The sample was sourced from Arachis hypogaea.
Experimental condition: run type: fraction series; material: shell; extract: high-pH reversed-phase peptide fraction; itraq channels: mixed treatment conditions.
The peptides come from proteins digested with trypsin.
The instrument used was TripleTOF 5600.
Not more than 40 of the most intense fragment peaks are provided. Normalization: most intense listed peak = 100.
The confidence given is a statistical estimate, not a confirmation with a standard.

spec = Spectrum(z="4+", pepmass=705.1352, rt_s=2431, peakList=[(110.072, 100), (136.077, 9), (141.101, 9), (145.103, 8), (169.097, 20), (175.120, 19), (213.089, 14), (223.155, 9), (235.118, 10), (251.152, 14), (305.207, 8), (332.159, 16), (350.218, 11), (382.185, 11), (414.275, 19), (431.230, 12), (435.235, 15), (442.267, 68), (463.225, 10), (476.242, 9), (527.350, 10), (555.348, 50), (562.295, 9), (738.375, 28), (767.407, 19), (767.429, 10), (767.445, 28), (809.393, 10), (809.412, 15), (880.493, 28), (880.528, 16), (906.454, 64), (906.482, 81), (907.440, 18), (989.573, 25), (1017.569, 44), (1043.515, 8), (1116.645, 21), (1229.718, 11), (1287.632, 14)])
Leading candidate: [iTRAQ8plex]-HIPDLHVLISTPFHPAYVTAER - almost certain, 99%
Mods: an iTRAQ 8-plex tag on the N-terminus; Molecular formula: C124[13C]7H201N34[15N]O34; Calculated mass: 2816.5280 Da; Bond coverage: 14 of 21; Protein match: Formate dehydrogenase, mitochondrial (Ahy_A05g022553, A0A444Z225); Measured neutral mass: 2816.512 Da
Fragment annotation: imm H 110.07, y8 906.48, b1 442.27, b2 555.35, b6 1017.57, y6 738.38, a6 989.57, b7 1116.65, int. PA 169.10, a1 414.28, y1 175.12, b5 880.53, int. PAY 332.16, y7 809.41, y11 1287.63, int. LHV 350.22, int. PFH 382.19, b8 1229.72, int. PDLH 463.23, b4 767.43, int. HP 235.12, a2 527.35, int. PA-CO 141.10, imm Y 136.08, y4 476.24, int. PDLHV 562.30, y9 1043.52